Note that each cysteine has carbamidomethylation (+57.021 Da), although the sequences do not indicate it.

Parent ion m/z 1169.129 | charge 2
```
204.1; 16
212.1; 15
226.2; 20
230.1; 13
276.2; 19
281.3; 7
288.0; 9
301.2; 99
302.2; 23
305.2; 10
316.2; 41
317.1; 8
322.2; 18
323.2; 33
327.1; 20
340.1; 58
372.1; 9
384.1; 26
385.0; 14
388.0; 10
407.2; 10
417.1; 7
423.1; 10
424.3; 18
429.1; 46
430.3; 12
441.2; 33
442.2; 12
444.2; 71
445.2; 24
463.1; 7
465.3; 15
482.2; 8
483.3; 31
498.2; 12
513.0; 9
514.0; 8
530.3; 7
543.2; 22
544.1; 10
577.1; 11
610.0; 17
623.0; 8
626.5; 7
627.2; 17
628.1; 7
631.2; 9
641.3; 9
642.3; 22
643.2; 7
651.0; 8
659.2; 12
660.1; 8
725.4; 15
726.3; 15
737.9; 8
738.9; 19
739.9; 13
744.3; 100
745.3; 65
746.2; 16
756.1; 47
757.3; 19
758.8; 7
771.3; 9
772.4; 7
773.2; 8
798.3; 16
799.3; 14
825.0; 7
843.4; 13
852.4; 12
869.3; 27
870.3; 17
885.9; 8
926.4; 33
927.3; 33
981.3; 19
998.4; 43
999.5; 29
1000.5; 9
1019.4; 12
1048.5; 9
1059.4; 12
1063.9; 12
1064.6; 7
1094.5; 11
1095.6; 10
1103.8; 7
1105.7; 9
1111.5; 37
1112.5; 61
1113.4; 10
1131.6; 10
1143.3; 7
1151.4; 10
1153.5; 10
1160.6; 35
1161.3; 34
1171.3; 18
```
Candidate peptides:
#1 NPQTGEEIEIPASKVPAFKPGK | near certain, 99%
Modifications: none | Molecular formula: C105H169N27O33 | Calculated mass: 2336.2376 Da | Explained intensity: 37% | Bonds covered: 13 of 21 | Species: Bacillus subtilis | Neutral mass: 2336.243 Da | Stretches of unproven order: N1-P2, E7-I8, P11-K14, P16-F18, G21-K22
Labelled peaks: 204.1: y_2+ | 212.1: b_2+ | 301.2: y_3+ | 322.2: b_3-H2O+ | 323.2: b_3-NH3+ | 340.1: b_3+ | 423.1: b_4-H2O+ | 429.1: y_4+ | 441.2: b_4+ | 442.2: b_4+ isotope | 498.2: b_5+ | 627.2: b_6+ | 628.1: b_6+ isotope | 744.3: y_7+ | 843.4: y_8+ | 852.4: b_8-NH3+ | 869.3: b_8+ | 870.3: b_8+ isotope | 981.3: b_9-NH3+ | 998.4: b_9+ | 999.5: b_9+ isotope | 1094.5: b_10-NH3+ | 1111.5: b_10+ | 1160.6: precursor-H2O++

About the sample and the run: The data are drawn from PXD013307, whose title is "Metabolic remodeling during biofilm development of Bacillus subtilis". The specimen is from Bacillus subtilis subsp. subtilis NCIB 3610 = ATCC 6051 = DSM 10. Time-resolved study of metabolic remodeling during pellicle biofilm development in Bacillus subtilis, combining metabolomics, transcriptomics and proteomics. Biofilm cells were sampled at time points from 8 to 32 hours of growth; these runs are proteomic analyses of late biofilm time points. Recorded for this sample: strain: NCIB 3610; material: pellicle biofilm cells; time: 28 h. The proteins underwent trypsin digestion. Fragmentation technique: HCD. Fragments were measured at unit resolution, so match them within 0.5 m/z.